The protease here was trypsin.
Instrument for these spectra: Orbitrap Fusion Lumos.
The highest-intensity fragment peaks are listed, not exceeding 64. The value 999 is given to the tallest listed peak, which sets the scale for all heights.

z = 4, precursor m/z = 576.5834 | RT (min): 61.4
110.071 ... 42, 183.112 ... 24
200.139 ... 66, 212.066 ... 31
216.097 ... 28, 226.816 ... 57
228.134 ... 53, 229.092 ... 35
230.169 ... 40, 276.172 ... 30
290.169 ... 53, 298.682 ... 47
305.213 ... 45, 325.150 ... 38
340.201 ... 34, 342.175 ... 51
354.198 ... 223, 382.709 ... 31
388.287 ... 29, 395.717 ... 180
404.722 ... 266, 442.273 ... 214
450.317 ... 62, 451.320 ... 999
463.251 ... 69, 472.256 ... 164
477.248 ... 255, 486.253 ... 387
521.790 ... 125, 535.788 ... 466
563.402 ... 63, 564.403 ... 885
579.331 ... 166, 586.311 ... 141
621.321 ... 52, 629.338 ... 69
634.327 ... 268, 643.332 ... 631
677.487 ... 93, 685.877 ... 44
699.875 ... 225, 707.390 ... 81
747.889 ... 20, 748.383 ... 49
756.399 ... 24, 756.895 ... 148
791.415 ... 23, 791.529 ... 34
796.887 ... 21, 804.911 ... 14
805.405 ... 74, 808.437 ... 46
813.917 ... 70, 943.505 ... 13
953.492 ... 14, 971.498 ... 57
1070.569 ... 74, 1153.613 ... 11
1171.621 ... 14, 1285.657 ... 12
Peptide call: (tmtpro)-HHQTYVTNLNNLIK(tmtpro)
Chance of being right: 99%
Modifications: a TMTpro tag on the N-terminus and a TMTpro tag on K14 | Formula: C91[13C]14H169N25[15N]4O28 | Intensity explained: 86% | Backbone bonds with an ion: 13 of 13 | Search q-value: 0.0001
Interpreted peaks:
110.071 ... 42 <imm H>, 183.112 ... 24 <unknown>
200.139 ... 66 <int(NL-CO)>, 212.066 ... 31 <unknown>
216.097 ... 28 <int(TN)>, 226.816 ... 57 <unknown>
228.134 ... 53 <int(NL)>, 229.092 ... 35 <int(NN)>
230.169 ... 40 <unknown>, 276.172 ... 30 <unknown>
290.169 ... 53 <b2^2>, 298.682 ... 47 <unknown>
305.213 ... 45 <whole tag>, 325.150 ... 38 <unknown>
340.201 ... 34 <unknown>, 342.175 ... 51 <int(NLN)>
354.198 ... 223 <b3^2>, 382.709 ... 31 <unknown>
388.287 ... 29 <unknown>, 395.717 ... 180 <b4-H2O^2>
404.722 ... 266 <b4^2>, 442.273 ... 214 <b1>
450.317 ... 62 <unknown>, 451.320 ... 999 <y1>
463.251 ... 69 <unknown>, 472.256 ... 164 <unknown>
477.248 ... 255 <b5-H2O^2>, 486.253 ... 387 <b5^2>
521.790 ... 125 <unknown>, 535.788 ... 466 <b6^2>
563.402 ... 63 <unknown>, 564.403 ... 885 <y2>
579.331 ... 166 <b2>, 586.311 ... 141 <b7^2>
621.321 ... 52 <unknown>, 629.338 ... 69 <unknown>
634.327 ... 268 <b8-H2O^2>, 643.332 ... 631 <b8^2>
677.487 ... 93 <y3>, 685.877 ... 44 <unknown>
699.875 ... 225 <b9^2>, 707.390 ... 81 <b3>
747.889 ... 20 <b10-H2O^2>, 748.383 ... 49 <b10-NH3^2>
756.399 ... 24 <unknown>, 756.895 ... 148 <b10^2>
791.415 ... 23 <b4-NH3>, 791.529 ... 34 <y4>
796.887 ... 21 <unknown>, 804.911 ... 14 <b11-H2O^2>
805.405 ... 74 <b11-NH3^2>, 808.437 ... 46 <b4>
813.917 ... 70 <b11^2>, 943.505 ... 13 <a5>
953.492 ... 14 <b5-H2O>, 971.498 ... 57 <b5>
1070.569 ... 74 <b6>, 1153.613 ... 11 <b7-H2O>
1171.621 ... 14 <b7>, 1285.657 ... 12 <b8>